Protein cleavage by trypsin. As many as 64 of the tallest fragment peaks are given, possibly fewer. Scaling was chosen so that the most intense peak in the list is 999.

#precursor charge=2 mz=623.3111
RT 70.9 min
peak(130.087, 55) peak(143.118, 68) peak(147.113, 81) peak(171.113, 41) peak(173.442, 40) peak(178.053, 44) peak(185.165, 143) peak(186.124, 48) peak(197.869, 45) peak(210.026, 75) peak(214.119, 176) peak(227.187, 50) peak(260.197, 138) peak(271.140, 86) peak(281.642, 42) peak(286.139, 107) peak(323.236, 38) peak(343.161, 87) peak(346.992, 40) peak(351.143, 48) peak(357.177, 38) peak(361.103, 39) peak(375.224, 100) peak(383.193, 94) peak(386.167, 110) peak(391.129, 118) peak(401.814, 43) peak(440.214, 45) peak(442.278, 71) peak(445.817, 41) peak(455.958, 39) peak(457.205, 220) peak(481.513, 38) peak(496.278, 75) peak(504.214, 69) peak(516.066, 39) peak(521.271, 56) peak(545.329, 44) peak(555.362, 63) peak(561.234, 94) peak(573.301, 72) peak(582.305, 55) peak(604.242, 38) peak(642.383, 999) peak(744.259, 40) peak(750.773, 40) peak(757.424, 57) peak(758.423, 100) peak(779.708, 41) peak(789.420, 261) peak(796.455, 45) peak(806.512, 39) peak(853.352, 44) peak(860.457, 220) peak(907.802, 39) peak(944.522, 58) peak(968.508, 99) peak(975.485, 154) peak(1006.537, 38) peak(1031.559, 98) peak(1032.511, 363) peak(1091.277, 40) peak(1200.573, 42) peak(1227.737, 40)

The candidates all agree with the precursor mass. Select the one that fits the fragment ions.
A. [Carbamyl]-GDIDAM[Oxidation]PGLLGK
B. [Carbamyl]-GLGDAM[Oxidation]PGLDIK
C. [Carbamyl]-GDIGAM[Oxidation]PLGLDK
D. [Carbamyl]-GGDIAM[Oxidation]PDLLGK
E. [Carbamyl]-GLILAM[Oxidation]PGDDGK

Result: B, [Carbamyl]-GLGDAM[Oxidation]PGLDIK. Ion types: b and y; matched: 2 for A, 15 for B, 10 for C, 9 for D and 4 for E.

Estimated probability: 0.85
Peaks accounted for: 130.087 (y1-17), 143.118 (LG-28 internal), 147.113 (y1), 171.113 (LG internal), 186.124 (a2), 214.119 (b2), 260.197 (y2), 271.140 (b3), 286.139 (LGD internal), 357.177 (LGDA internal), 375.224 (y3), 383.193 (PGLD internal), 386.167 (b4), 391.129 (GDAM[Oxidation] internal), 457.205 (b5), 496.278 (PGLDI internal), 545.329 (y5), 573.301 (y11^2+), 604.242 (b6), 642.383 (y6), 789.420 (y7), 796.455 (y8-64), 860.457 (y8), 968.508 (y10-64), 975.485 (y9), 1032.511 (y10)